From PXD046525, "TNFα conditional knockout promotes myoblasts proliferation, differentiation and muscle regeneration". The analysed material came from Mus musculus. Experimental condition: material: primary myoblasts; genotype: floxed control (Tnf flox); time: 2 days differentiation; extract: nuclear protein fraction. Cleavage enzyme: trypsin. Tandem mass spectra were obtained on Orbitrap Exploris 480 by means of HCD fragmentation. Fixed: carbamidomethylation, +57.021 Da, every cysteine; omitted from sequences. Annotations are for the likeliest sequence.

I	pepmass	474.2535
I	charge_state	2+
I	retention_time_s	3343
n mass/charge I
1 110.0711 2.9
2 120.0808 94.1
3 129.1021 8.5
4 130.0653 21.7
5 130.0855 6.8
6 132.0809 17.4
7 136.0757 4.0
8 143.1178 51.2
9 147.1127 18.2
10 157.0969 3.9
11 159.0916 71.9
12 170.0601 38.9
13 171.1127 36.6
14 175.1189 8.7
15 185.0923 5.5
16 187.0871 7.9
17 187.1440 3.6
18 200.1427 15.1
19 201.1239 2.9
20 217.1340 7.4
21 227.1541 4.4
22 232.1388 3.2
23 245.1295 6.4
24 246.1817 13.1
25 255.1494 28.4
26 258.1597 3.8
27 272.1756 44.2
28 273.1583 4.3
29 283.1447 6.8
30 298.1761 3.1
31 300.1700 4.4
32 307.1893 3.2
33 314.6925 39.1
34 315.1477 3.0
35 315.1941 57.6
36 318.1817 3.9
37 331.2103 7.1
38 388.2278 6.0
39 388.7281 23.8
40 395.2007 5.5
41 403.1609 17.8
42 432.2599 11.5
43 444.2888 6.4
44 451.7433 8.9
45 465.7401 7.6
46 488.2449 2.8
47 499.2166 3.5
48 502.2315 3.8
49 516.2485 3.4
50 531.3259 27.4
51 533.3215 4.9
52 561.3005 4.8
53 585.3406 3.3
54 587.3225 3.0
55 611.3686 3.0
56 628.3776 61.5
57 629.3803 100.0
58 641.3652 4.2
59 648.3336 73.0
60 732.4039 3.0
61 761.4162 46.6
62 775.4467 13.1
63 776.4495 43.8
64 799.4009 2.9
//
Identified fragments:
147.1127: y1
246.1817: y2
432.2599: y3
561.3005: y4
648.3336: y5
761.4162: y6
300.1700: b2
516.2485: b4
129.1021: y1-H2O
130.0855: y1-NH3
272.1756: a2
465.7401: prec-NH3++
403.1609: internal-SEW
502.2315: internal-SEWV
159.0916: immonium W
Likeliest peptide: WLSEWVK 99%
Mods: none
Elemental formula: C47H66N10O11
Monoisotopic mass: 946.4913 Da
Explained intensity: 29%
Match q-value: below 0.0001
Source protein: Slit homolog 3 protein (Slit3, Q9WVB4)
Residues: 867-873
Organism: Mus musculus
Precursor neutral mass: 946.492 Da